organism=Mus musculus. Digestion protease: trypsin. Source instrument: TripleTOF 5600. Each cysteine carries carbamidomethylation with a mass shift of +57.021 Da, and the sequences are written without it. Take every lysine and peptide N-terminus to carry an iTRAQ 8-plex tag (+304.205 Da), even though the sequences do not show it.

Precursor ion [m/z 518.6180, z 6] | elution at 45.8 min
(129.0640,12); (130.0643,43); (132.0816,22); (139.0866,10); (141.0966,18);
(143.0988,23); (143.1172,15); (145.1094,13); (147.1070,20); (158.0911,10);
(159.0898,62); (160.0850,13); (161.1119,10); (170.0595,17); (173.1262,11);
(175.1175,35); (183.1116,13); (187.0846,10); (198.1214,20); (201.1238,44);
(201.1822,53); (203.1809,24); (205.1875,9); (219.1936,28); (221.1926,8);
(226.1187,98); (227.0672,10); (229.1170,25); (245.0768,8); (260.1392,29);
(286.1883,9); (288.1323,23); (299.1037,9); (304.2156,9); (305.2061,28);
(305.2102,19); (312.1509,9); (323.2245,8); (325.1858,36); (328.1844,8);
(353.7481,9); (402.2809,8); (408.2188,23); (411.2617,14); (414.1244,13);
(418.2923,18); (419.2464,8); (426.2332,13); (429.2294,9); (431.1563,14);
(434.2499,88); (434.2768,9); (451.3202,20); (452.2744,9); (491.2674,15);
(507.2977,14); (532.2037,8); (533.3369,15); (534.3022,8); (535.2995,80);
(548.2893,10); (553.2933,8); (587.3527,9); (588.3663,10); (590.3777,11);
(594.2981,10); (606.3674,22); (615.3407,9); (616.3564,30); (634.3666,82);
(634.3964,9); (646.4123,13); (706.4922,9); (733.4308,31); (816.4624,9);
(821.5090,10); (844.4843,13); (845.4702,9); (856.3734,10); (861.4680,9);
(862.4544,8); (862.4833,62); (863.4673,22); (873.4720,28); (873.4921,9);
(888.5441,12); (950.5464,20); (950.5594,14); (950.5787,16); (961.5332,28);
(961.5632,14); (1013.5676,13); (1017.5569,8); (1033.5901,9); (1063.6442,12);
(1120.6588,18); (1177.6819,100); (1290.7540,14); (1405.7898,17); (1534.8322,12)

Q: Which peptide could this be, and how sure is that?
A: ETVVEVPQVTWEDIGGLEDVKR - near certain, 99%

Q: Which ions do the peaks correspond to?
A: 175.1175 (y1); 304.2156 (y2 2+); 706.4922 (y3); 353.7481 (y3 2+); 821.5090 (y4); 411.2617 (y4 2+); 950.5594 (y5); 1063.6442 (y6); 1120.6588 (y7); 1177.6819 (y8); 1290.7540 (y9); 1405.7898 (y10); 1534.8322 (y11); 434.2499 (b1); 535.2995 (b2); 634.3666 (b3); 733.4308 (b4); 862.4833 (b5); 961.5632 (b6); 158.0911 (y1-NH3); 616.3564 (b3-H2O); 844.4843 (b5-H2O); 606.3674 (a3); 325.1858 (internal VPQ); 328.1844 (internal VVE); 426.2332 (internal PQVT); 429.2294 (internal TVVE); 431.1563 (internal WED); 532.2037 (internal TWED); 159.0898 (Imm-W); 305.2102 (cleaved tag)

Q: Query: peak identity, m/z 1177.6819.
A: m/z 1177.6819 is labelled y8, which refers to the last 8 residues (GGLEDVKR), charge 1+.